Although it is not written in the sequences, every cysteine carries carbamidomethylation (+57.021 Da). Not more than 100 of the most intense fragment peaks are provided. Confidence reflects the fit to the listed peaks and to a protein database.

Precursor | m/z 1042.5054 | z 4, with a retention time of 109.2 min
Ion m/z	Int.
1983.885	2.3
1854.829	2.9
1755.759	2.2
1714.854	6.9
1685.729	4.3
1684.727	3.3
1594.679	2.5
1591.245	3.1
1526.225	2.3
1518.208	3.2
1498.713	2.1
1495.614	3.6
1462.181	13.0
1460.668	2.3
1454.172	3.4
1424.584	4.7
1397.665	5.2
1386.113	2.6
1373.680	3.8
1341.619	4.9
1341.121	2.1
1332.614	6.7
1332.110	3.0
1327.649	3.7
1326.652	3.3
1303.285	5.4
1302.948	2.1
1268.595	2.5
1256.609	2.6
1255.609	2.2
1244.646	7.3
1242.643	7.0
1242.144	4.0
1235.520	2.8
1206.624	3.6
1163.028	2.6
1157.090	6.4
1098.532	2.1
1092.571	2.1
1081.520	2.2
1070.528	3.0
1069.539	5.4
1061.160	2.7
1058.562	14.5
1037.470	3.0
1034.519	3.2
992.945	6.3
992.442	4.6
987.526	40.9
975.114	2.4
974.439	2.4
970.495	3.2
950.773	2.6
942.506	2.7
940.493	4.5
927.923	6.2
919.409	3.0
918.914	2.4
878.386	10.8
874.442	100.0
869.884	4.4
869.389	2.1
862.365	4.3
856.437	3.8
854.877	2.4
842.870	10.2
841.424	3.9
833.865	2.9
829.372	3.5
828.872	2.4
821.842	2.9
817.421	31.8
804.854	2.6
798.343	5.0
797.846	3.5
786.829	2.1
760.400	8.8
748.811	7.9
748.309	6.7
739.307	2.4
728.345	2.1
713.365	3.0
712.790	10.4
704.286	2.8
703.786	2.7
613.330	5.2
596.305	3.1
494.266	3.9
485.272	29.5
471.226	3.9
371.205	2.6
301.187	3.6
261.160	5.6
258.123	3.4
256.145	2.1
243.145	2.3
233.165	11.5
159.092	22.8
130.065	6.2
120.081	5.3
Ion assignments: y(3) +GPK 301.187, y(5) +PS 485.272, y(6) +Q 613.330, y(7) +F 760.400, y(8) +G 817.421, y(9) +G 874.442, y(10) +L 987.526, y(10) 2+ 494.266, y(11) +A 1058.562, y(12) +W 1244.646, y(13) +E 1373.680, y(16) +PMI 1714.854, y(20) 2+ 1092.571, y(21) 2+ +E 1157.090, y(22) 2+ +V 1206.624, y(23) 2+ +A 1242.144, y(36) 3+ 1302.948, b(2) +LF 261.160, b(7) 869.389, b(15) 1684.727, b(15) 2+ 842.870, b(16) +A 1755.759, b(16) 2+ 878.386, b(17) +V 1854.829, b(17) 2+ 927.923, b(18) +E 1983.885, b(18) 2+ 992.442, b(21) 2+ +VQN 1163.028, b(24) 2+ +KPM 1341.121, b(25) 2+ +I 1397.665, b(26) 2+ +E 1462.181, b(26) 3+ 975.114, b(29) 3+ +WAL 1098.532, y(6)-NH3 596.305, y(9)-H2O 856.437, y(10)-NH3 970.495, y(19)-NH3 2+ 1034.519, b(15)-H2O 2+ 833.865, b(17)-H2O 2+ 918.914, b(17)-NH3 2+ 919.409, b(24)-H2O 2+ 1332.110, b(24)-NH3 2+ 1332.614, a(2) 233.165, int(NK) 243.145, int(WA) 258.123, int(QNK) 371.205, int(PMIE) 471.226, int(PMIEWA) 728.345, Imm-F 120.081, Imm-W 159.092, b(18) 2+ M+1 992.945, y(23) 2+ M+1 1242.643, y(36) 3+ M+1 1303.285, b(24) 2+ M+1 1341.619, b(15) M+1 1685.729
Proposed peptide: LFPVCHDSDE(-18.01)SDTAKAVEVQNKPMIEWALGGFQPSGPK
Certainty: 15%
Competing matches: LFPVCHDSD(-18.01)ESDTAKAVEVQNKPMIEWALGGFQPSGPK (15%); LFPVCHDSDESD(-18.01)TAKAVEVQNKPMIEWALGGFQPSGPK (15%); LFPVCHDS(-18.01)DESDTAKAVEVQNKPMIEWALGGFQPSGPK (15%)
These differ only in where the modification sits.

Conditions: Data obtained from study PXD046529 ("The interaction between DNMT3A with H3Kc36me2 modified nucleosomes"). Taxon: Homo sapiens. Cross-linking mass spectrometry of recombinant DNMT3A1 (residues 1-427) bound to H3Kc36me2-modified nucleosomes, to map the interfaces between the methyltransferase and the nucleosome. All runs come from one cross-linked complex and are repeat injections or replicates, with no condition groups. Conditions of this sample: material: recombinant DNMT3A1 (1-427) in complex with H3Kc36me2 nucleosomes; treatment: EDC/sulfo-NHS cross-linking; extract: gel bands above DNMT3A1 1-427, tryptic digest. Protease for the digest: trypsin. Run on Orbitrap Fusion Lumos.